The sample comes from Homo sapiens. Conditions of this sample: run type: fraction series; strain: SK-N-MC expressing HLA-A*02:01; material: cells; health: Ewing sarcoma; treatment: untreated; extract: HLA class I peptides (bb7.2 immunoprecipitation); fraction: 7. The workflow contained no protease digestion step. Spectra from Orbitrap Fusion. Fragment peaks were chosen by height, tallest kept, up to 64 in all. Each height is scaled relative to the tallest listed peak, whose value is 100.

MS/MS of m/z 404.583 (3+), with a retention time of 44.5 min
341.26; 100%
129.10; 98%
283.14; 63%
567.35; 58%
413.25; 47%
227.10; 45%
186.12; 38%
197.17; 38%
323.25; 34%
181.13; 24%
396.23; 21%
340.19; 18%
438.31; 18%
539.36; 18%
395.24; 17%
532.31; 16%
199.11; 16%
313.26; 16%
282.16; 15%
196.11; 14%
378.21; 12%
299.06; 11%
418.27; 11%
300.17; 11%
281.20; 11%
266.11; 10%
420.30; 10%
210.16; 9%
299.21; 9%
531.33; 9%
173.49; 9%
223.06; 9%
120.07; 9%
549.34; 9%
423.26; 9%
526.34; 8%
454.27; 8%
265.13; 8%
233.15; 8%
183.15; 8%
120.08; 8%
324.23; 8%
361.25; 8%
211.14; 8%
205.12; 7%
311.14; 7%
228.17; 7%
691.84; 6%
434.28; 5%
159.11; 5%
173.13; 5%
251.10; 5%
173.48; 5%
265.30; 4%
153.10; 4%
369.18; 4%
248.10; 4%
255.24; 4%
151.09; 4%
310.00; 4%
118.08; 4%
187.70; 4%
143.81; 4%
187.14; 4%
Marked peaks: y1 120.07, y2 233.15, y3 361.25, y4 418.27, y5 532.31, b2 228.17, b3 341.26, b4 438.31, b5 567.35, b2-H2O 210.16, b2-NH3 211.14, b3-H2O 323.25, b3-NH3 324.23, b4-H2O 420.30, b5-H2O 549.34, a3 313.26, a5 539.36, GKL internal 299.21, NGK internal 300.17, IPE internal 340.19, LNGK internal 413.25
Sequence: KVIPELNGKLT
Confidence in the match: very strong
Mods: none
Chemical formula: C55H98N14O16
Backbone bonds with an ion: 9 of 10
Protein match: Glyceraldehyde-3-phosphate dehydrogenase (GAPDH, P04406)
Location: 219-229
Precursor neutral mass: 1210.727 Da